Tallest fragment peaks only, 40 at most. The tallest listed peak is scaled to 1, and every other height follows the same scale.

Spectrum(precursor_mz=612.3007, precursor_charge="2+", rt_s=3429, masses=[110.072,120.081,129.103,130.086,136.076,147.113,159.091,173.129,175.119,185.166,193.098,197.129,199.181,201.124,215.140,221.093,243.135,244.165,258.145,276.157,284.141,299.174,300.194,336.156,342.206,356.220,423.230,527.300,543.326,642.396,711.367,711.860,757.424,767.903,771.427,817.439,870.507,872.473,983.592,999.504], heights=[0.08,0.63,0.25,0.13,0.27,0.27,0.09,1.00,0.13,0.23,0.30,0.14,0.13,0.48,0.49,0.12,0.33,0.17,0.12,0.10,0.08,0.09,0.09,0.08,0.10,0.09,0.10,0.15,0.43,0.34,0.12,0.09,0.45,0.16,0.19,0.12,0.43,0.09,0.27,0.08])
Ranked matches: {"GYMTPFPWPK": "very high"}
PTMs: none | Share of listed intensity explained: 30% | Cleavages seen: 6 of 9 | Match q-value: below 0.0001 | Protein match: Probable methyltransferase PMT14 (At4g18030, Q94EJ6) | Protein positions: 135-144 | Measured neutral mass: 1222.587 Da | Order not shown by the fragments: G1-Y2, P5-F6, P7-W8
Matched peaks: Imm-F = 120.081 | y_1-H2O = 129.103 | y_1-NH3 = 130.086 | Imm-Y = 136.076 | y_1 = 147.113 | Imm-W = 159.091 | a_2 = 193.098 | b_2 = 221.093 | y_2 = 244.165 | y_4 = 527.300 | y_6 = 771.427 | y_7 = 872.473

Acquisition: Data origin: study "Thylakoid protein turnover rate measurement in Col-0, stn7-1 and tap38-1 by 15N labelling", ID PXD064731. This one is from Arabidopsis thaliana. Sample conditions: strain: Col-0; genotype: wild type; treatment: 15N metabolic labelling. Digest: trypsin. Data were collected with HCD fragmentation on Orbitrap Exploris 240.